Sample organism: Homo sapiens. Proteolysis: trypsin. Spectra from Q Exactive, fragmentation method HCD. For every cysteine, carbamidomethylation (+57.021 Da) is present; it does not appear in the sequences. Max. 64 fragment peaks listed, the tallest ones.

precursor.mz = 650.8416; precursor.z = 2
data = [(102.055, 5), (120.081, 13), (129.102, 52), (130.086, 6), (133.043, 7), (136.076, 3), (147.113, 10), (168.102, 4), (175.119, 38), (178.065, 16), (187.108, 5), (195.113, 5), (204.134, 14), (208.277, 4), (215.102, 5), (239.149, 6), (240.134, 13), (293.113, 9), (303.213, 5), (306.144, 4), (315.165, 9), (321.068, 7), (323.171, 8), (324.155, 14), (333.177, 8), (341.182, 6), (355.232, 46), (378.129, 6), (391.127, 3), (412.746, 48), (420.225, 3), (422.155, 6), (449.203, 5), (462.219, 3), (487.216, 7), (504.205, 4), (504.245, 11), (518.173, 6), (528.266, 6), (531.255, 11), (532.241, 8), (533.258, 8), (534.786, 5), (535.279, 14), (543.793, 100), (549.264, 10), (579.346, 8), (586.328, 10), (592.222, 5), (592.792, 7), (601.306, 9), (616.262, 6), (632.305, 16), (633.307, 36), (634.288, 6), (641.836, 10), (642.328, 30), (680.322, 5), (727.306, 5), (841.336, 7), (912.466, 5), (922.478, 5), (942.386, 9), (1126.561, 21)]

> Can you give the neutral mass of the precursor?
A neutral mass of 1299.669 Da follows from (m/z − 1.00728) × 2.

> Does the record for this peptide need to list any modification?
Negative.

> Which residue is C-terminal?
R (arginine).

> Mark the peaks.
543.793 y8^2 | 412.746 y6^2 | 355.232 y5^2 | 175.119 y1 | 642.328 precursor-17^2 | 1126.561 b9 | 535.279 y8-17^2 | 120.081 immonium F | 641.836 precursor-18^2 | 601.306 y9^2 | 579.346 y4-17 | 592.792 y9-17^2 | 378.129 internal DFD | 922.478 y7-17 | 303.213 y2 | 534.786 y8-18^2 | 592.222 b5 | 215.102 b2 | 187.108 a2

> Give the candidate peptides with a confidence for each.
VDFDDIHRKR (98%)

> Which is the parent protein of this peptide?
Troponin T, slow skeletal muscle (TNNT1, P13805), residues 61 to 70 (other genes whose proteins hold it: 1).

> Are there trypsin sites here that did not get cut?
Cleavage did not occur after R8 and K9; the total is 2.

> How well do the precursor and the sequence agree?
The computed m/z is 650.8415; the error is therefore +0.2 ppm.